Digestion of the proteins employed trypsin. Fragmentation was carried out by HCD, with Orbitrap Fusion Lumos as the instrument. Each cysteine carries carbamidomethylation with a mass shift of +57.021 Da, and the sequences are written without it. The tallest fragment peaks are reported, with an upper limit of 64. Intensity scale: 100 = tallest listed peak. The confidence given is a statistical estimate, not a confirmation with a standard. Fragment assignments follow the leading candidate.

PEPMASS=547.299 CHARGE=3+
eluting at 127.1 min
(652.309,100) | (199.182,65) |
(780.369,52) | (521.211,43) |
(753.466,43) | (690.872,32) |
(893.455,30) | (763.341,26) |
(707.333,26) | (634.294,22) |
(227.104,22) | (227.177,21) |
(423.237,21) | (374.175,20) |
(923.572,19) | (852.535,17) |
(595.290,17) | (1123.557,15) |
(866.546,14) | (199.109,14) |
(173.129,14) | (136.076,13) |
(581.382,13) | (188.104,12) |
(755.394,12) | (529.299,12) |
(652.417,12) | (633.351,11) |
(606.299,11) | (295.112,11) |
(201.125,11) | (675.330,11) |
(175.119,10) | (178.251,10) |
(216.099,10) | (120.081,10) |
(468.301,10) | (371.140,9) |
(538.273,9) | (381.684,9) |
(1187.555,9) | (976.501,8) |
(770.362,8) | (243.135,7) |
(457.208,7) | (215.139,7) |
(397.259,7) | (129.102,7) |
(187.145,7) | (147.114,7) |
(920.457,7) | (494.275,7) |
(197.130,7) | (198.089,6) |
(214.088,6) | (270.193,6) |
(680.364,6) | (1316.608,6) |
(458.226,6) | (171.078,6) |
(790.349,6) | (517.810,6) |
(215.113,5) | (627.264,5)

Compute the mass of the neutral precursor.
From (m/z − 1.00728) × 3 we get 1638.875 Da.

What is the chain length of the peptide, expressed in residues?
A total of 15 residues.

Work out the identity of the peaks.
{"147.114": "y1", "397.259": "y3", "581.382": "y5", "652.417": "y6", "753.466": "y7", "852.535": "y8", "923.572": "y9", "216.099": "b2", "458.226": "b4", "129.102": "y1-H2O", "517.810": "y10-NH3^2+", "198.089": "b2-H2O", "770.362": "b7-H2O", "188.104": "a2"}

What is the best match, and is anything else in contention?
#1 NTIEMQAVTALAHLK 99%
Likely also present: IIPEFM[Oxidation]IQGGDFTR/3 at m/z 547.28, with y1 175.119, b2 227.177, y3 423.237, y5 595.290, y6 652.309, y7 780.369, y8 893.455, y10 1187.555, y11 1316.608